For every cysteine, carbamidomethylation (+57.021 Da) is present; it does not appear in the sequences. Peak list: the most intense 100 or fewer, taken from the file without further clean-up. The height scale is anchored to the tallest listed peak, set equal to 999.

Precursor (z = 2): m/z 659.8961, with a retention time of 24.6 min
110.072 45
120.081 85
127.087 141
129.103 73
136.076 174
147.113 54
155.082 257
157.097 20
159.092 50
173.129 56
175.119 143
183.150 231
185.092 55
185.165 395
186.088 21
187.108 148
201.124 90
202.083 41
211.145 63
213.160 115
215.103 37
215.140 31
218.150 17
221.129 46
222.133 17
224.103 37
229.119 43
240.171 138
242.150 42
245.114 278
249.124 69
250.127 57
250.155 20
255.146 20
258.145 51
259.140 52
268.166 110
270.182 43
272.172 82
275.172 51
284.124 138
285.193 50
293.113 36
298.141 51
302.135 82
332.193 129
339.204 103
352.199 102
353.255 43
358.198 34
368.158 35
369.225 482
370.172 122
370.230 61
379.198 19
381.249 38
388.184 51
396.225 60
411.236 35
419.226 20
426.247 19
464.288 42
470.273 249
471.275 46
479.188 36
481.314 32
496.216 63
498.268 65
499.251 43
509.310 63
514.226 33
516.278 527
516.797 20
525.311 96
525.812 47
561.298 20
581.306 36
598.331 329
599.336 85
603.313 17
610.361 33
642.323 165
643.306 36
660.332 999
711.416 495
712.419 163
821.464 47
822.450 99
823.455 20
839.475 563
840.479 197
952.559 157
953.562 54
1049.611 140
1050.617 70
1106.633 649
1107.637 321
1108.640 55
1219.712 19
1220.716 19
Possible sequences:
1. VLGPIQLQTPPR - high, 99%
PTMs: none | Elemental formula: C60H103N17O16 | Calculated monoisotopic mass: 1317.7769 Da | Explained intensity: 58% | Cleavages seen: 11 of 11 | From protein: Scavenger receptor cysteine-rich domain-containing protein DMBT1 (DMBT1, Q9UGM3) | Organism: Homo sapiens | Peptide ends: one end was not made by the enzyme | Residues whose order the peaks leave open: none
Ions assigned: 127.087 is int. GP-CO | 155.082 is int. GP | 175.119 is y1 | 183.150 is int. PI-CO | 185.165 is a2 | 211.145 is int. PI | 213.160 is b2 | 242.150 is int. IQ | 255.146 is y2-NH3 | 268.166 is int. LGP | 270.182 is b3 | 272.172 is y2 | 339.204 is int. PIQ | 352.199 is y3-NH3 | 369.225 is y3 | 370.230 is y3 iso1 | 381.249 is int. LGPI | 396.225 is int. GPIQ | 411.236 is y7-H2O 2+ | 470.273 is y4 | 471.275 is y4 iso1 | 516.797 is y9-NH3 2+ | 525.311 is y9 2+ | 525.812 is y9 2+ iso1 | 581.306 is y5-NH3 | 598.331 is y5 | 599.336 is y5 iso1 | 610.361 is y11 2+ | 711.416 is y6 | 712.419 is y6 iso1 | 821.464 is y7-H2O | 822.450 is y7-NH3 | 823.455 is y7-NH3 iso1 | 839.475 is y7 | 840.479 is y7 iso1 | 952.559 is y8 | 953.562 is y8 iso1 | 1049.611 is y9 | 1050.617 is y9 iso1 | 1106.633 is y10 | 1107.637 is y10 iso1 | 1108.640 is y10 iso2 | 1219.712 is y11 | 1220.716 is y11 iso1

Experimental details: The material is from Homo sapiens. Sample details: material: sputum. Digestion of the proteins employed trypsin. Tandem mass spectra were obtained on Q Exactive HF.